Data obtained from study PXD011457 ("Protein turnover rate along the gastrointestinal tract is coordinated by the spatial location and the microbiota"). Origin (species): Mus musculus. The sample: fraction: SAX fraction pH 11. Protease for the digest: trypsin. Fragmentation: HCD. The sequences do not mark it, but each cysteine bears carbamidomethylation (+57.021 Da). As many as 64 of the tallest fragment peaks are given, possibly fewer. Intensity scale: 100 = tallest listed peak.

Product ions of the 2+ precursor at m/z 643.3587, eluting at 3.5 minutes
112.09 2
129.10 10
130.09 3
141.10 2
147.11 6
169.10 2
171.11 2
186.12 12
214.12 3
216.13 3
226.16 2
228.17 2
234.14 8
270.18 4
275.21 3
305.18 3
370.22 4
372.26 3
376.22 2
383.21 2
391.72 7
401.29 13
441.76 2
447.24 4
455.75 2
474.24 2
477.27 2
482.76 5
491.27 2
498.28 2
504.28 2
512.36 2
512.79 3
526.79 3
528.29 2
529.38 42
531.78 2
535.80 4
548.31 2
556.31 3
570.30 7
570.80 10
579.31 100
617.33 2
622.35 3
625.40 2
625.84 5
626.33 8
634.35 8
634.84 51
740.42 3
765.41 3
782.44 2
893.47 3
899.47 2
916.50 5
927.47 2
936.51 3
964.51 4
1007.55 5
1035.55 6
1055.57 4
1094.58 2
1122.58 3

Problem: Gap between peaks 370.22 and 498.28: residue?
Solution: The step is 128.06; glutamine (Q) has residue mass 128.06 and matches it.

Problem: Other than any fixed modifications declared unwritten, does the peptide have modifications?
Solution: No, none.

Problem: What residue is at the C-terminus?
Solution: Residue: lysine (K).

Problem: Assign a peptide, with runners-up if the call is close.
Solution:
- NVRQQRQAASK [very high]

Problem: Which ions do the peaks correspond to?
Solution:
* 112.09 = Imm-R-NH3
* 129.10 = y1-H2O+
* 130.09 = y1-NH3+
* 147.11 = y1+
* 186.12 = a2+
* 214.12 = b2+
* 216.13 = y2-H2O+
* 234.14 = y2+
* 305.18 = y3+
* 370.22 = b3+
* 376.22 = y4+
* 383.21 = b6-NH3++
* 391.72 = b6++
* 447.24 = b7-NH3++
* 455.75 = b7++
* 482.76 = b8-NH3++
* 491.27 = b8++
* 498.28 = b4+
* 504.28 = y5+
* 526.79 = b9++
* 528.29 = y9-NH3++
* 570.30 = b10++
* 626.33 = b5+
* 634.35 = parent-H2O++
* 634.84 = parent-NH3++
* 765.41 = b6-NH3+
* 782.44 = b6+
* 893.47 = b7-NH3+
* 899.47 = y8-NH3+
* 916.50 = y8+
* 964.51 = b8-NH3+
* 1035.55 = b9-NH3+
* 1055.57 = y9-NH3+
* 1122.58 = b10-NH3+

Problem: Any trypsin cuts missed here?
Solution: 2 left uncut: after R3 and R6.